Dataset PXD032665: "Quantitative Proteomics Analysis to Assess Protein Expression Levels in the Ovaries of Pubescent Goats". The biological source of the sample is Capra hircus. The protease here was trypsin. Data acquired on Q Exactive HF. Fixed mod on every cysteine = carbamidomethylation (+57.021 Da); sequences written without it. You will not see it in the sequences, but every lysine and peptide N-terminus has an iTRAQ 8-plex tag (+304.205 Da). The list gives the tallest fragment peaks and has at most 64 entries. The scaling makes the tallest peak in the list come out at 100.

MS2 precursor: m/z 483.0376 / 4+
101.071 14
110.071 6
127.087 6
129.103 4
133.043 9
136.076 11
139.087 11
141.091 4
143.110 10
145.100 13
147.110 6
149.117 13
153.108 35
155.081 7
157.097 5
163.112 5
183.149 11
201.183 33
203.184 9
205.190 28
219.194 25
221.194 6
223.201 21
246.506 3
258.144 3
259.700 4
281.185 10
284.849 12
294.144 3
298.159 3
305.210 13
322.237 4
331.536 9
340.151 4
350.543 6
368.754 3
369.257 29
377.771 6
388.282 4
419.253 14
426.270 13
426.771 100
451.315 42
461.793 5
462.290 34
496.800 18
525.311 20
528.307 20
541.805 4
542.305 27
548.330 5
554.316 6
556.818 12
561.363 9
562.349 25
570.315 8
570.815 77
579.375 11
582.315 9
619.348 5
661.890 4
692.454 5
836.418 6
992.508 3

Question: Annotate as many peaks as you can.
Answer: {"y1 +K": 451.315, "y2 +Q": 579.375, "y3 +L": 692.454, "b1(2+) +K": 369.257, "b2(2+) +D": 426.771, "b3(2+) +A": 462.290, "b4(2+) +C": 542.305, "b5(2+) +G": 570.815, "b6(2+) +P": 619.348, "y2-18": 561.363, "y2-17": 562.349, "Q immonium": 101.071, "C(cam) immonium": 133.043, "tag ion": 305.210}

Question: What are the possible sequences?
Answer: KDACGPLQK
Estimated confidence: 99%
Could also be: none in contention

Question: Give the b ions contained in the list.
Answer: b1, b2, b3, b4, b5 and b6.

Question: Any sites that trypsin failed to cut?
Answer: 1: after K1.

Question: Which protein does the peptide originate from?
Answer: Alpha-1-acid glycoprotein (A7Y9J5), residues 181 to 189 (not unique: other genes encoding it, 1).